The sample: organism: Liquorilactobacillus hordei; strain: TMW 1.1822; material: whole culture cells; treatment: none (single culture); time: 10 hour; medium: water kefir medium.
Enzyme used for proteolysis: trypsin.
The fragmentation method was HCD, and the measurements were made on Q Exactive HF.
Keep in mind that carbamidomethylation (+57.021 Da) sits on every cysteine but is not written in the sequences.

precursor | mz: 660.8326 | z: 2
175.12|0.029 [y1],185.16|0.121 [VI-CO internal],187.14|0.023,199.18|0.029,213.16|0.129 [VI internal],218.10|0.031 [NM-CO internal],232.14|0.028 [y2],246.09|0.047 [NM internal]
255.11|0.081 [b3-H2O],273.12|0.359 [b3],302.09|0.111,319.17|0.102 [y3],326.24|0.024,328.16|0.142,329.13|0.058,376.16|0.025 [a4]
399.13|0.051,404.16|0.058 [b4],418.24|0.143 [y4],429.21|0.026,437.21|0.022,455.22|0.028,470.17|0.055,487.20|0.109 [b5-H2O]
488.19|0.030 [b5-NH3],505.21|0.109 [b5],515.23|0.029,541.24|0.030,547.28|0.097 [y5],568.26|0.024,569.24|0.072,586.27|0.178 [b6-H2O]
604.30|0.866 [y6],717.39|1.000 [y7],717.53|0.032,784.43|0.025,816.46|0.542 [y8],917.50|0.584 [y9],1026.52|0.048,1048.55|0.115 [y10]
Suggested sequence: ASNMTVIGEVSGR (high, 99%)
Monoisotopic mass: 1319.6503 Da
Explained intensity: 85%
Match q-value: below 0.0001
Source protein: Ribose-phosphate pyrophosphokinase (prs, A0A3Q8C8F5)
Location: 205-217
Observed mass: 1319.651 Da